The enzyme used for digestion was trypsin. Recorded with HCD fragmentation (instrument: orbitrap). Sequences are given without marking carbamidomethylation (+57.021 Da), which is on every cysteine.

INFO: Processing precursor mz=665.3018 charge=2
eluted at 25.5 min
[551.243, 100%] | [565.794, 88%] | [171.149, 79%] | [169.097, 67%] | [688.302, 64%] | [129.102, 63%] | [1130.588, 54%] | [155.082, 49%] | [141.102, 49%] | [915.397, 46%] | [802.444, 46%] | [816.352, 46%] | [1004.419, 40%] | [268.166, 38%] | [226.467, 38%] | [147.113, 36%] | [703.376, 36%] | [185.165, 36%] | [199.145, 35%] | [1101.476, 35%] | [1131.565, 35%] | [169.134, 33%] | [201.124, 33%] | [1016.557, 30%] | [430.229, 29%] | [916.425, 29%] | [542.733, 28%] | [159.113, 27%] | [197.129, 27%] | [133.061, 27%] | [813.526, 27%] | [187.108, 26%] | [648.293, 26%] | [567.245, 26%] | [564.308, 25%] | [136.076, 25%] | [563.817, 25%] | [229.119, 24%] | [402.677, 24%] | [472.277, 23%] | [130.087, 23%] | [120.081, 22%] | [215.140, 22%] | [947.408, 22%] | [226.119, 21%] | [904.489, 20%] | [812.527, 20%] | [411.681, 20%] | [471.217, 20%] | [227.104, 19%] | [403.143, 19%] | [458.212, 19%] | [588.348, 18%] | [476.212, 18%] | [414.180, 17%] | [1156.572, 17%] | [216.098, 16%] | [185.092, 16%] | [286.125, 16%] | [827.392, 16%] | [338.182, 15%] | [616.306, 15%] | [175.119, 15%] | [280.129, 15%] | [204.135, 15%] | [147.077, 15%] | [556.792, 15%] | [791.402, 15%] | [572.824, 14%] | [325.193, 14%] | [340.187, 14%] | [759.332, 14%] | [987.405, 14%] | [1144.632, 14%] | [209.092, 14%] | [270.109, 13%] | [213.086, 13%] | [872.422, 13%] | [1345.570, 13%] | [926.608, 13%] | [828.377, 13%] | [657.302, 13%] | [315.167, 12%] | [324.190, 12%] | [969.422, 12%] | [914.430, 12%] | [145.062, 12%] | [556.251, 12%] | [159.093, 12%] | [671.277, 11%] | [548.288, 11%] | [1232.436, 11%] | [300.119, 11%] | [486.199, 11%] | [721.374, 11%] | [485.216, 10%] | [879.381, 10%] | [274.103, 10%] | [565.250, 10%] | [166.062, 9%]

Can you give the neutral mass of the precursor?
1328.589 Da [(m/z − 1.00728) × 2].

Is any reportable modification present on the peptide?
No, nothing to report.

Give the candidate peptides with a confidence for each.
- IDPGMGAPHSSFN	confident

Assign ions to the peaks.
immonium F at 120.081, y1 at 133.061, a2 at 201.124, b2 at 229.119, y2 at 280.129, y11-NH3++ at 542.733, y11++ at 551.243, y6-NH3 at 671.277, y6 at 688.302, y7 at 759.332, y8 at 816.352, y9 at 947.408, y10-NH3 at 987.405, y10 at 1004.419, y11 at 1101.476
Likely interfering peptide: SGEEIVLKPEVK/2 at m/z 664.38, with b2 at 145.062, y1 at 147.113, b3 at 274.103, b4 at 403.143, y4 at 472.277, y7 at 812.527